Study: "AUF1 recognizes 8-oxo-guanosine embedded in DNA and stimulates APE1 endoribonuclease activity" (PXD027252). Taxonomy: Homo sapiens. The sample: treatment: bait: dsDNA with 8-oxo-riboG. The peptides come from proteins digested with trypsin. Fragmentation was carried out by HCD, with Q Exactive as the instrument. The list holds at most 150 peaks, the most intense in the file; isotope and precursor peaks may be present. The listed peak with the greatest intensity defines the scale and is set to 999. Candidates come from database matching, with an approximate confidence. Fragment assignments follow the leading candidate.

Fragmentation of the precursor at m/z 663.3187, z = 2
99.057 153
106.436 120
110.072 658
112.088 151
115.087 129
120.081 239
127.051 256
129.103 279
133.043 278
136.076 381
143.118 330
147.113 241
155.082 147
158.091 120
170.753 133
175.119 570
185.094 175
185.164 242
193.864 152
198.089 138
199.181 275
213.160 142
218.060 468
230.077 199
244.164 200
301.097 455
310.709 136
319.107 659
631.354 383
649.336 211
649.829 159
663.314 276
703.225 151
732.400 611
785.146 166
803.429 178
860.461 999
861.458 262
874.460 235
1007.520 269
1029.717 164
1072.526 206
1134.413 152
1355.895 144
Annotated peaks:
y1	175.119
y5	631.354
y6	732.400
y8	860.461
y9	1007.520
b2	218.060
b3	319.107
y1-17	158.091
b3-18	301.097
a1	133.043
p^2	663.314
R-17 immonium	112.088
F immonium	120.081
y8 iso1	861.458
Matches: {"C(cam)GTFGATSLQQR": "almost certain, 99%"}
Elemental formula: C54H88N18O19S
Calculated mass: 1324.6194 Da
Mass error: +2.6 ppm
Bonds covered: 6 of 11
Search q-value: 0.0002
Protein match: Dynein axonemal assembly factor 10 (DNAAF10, Q96MX6)
Position in protein: 70-81
Order not fixed by the main ion series: C1-G2, G5-A6, S8-Q11